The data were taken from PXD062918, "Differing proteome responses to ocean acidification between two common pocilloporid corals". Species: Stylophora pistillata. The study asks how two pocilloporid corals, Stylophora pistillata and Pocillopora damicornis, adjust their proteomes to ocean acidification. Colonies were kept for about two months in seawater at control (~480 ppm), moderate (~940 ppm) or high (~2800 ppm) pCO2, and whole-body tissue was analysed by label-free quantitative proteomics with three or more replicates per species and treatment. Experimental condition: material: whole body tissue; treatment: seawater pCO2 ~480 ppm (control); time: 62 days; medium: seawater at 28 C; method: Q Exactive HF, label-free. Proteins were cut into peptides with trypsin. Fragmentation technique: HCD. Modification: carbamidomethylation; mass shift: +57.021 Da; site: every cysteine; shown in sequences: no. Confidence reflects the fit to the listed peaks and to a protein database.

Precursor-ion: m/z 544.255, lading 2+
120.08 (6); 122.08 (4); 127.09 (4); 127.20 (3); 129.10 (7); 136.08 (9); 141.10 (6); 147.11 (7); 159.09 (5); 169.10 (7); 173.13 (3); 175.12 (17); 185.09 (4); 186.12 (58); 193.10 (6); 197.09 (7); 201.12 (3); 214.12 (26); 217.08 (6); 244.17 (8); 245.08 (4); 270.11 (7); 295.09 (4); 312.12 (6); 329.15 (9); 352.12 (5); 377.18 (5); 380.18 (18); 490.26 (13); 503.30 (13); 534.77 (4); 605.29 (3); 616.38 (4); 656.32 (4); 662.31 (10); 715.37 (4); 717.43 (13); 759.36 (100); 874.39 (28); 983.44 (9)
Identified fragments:
173.13	int(IS-CO)
175.12	y1
186.12	a2
197.09	b2-NH3
201.12	int(IS)
214.12	b2
270.11	int(DPG)
312.12	b3-NH3
329.15	b3
377.18	y3
380.18	y7 2+
490.26	y4
605.29	y5
662.31	y6
759.36	y7
874.39	y8
Suggested sequence: NVDPGDISDR (firm)
Modifications: none; Formula: C43H70N14O19; Intensity explained: 69%; Cleavages seen: 7 of 9; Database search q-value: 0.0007; Species: Stylophora pistillata